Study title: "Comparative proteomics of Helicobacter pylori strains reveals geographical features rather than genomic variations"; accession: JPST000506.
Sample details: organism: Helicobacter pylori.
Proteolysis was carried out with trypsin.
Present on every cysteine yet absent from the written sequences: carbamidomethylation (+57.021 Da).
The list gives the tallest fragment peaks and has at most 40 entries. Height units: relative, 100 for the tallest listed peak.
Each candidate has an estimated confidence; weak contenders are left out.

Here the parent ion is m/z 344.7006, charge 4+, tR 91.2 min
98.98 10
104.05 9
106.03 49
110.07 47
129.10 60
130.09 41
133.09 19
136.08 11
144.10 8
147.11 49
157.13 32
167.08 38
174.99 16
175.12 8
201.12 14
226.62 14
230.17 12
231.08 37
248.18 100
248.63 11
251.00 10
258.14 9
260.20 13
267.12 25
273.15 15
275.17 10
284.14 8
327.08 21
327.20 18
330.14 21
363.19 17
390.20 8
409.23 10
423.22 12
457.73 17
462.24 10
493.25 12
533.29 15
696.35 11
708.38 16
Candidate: TREHLAHSAILK [highly likely]
Precursor error: +0.1 ppm | Explained intensity: 31% | Measured neutral mass: 1374.773 Da | Order not fixed by the main ion series: T1-A6, S8-I10
Annotated peaks: 110.07 (imm(H)) | 129.10 (y1-H2O) | 130.09 (y1-NH3) | 147.11 (y1) | 260.20 (y2) | 423.22 (b7²⁺) | 457.73 (b8-H2O²⁺) | 493.25 (b9-H2O²⁺) | 708.38 (b6)